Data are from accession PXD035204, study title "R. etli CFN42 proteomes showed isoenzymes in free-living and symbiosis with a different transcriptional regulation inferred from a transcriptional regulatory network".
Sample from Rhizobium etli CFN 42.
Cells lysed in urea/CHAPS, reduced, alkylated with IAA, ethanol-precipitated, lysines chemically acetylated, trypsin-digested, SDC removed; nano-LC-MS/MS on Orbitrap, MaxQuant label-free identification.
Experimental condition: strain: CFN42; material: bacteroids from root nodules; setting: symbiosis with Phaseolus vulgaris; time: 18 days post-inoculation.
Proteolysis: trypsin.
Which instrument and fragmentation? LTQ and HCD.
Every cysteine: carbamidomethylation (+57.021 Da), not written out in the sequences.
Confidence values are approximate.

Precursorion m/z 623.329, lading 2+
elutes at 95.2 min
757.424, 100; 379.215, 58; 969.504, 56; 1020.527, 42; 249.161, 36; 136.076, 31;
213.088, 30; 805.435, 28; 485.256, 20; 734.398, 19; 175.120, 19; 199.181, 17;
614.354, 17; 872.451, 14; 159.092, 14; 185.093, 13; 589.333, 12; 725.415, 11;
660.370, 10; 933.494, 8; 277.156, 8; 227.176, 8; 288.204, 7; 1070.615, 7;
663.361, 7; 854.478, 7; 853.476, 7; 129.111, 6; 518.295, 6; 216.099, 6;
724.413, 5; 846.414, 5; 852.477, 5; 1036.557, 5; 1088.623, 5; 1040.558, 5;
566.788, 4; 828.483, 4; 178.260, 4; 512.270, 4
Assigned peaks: y1 at 175.120, y2 at 288.204, y4 at 518.295, y5 at 589.333, y6 at 660.370, y7 at 757.424, y7(2+) at 379.215, y8 at 872.451, y9 at 969.504, y9(2+) at 485.256, y10(2+) at 566.788, b2 at 277.156, a2 at 249.161, int PD-CO at 185.093, int PD at 213.088, Y immonium at 136.076
Best match: LYPDPAATELR
Est. probability: 0.99
Matched intensity: 63%
Bond coverage: 9 of 10
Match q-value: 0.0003
Species: Rhizobium etli
Observed mass: 1244.643 Da
Order not fixed by the main ion series: T8-E9
Looks chimeric with: LLSQAAQNFVR (2+, m/z 623.85): b2 at 227.176, y5 at 663.361, y6 at 734.398, y7 at 805.435, y8 at 933.494, y9 at 1020.527